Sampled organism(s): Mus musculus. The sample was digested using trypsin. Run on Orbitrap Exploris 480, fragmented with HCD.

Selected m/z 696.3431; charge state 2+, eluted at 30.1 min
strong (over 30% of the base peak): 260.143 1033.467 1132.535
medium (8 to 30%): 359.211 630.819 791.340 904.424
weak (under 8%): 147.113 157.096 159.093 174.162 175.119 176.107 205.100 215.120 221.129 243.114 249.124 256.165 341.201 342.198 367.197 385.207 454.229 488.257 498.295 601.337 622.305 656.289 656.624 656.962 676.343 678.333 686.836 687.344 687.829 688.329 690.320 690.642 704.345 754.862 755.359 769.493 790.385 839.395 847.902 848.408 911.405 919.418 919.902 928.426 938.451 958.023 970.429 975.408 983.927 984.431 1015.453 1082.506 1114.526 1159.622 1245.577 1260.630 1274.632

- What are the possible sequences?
  MKVELCSFSGYK
Chance of being right: 0.99

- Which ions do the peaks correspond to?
  147.11 → y1
243.11 → b2-NH3
260.14 → b2
341.20 → b3-H2O
359.21 → b3
367.20 → y3
454.23 → y4
488.26 → b4
601.34 → b5
622.31 → y11-NH3++
630.82 → y11++
687.83 → prec-NH3++
688.33 → y6
704.35 → b6
791.34 → y7
904.42 → y8
938.45 → b8
1015.45 → y9-H2O
1033.47 → y9
1082.51 → b10
1114.53 → y10-H2O
1132.54 → y10
1260.63 → y11

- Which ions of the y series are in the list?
  y1, y3, y4, y6, y7, y8, y9, y10 and y11.

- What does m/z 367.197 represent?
  The peak at m/z 367.197 is the ion y3, which here means the last 3 residues (GYK), charge 1+.